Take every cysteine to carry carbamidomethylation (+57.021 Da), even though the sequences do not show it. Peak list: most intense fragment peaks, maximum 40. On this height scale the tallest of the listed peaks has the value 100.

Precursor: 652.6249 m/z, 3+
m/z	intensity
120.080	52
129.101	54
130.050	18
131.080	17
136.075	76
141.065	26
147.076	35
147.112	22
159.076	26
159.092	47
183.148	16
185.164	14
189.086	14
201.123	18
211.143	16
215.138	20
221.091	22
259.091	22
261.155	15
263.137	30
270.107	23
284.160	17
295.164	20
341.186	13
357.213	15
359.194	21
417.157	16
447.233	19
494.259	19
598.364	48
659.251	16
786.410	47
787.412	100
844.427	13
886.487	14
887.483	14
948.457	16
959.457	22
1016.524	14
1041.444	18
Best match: WCYGSETIDMDPTRPK (0.75)
Precursor neutral mass: 1954.853 Da
Fragment matches: 147.112 is y1; 598.364 is y5; 844.427 is y7; 959.457 is y8; 129.101 is y1-H2O; 136.075 is imm Y; 159.092 is imm W

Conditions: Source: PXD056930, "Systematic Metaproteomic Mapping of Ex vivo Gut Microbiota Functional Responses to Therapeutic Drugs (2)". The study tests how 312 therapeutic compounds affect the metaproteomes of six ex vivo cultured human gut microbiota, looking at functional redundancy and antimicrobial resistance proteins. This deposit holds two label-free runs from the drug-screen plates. Experimental condition: organism: human gut metagenome; material: feces (ex vivo cultured gut microbiota). The enzyme used for digestion was trypsin. Measured on Orbitrap Exploris 480 (HCD).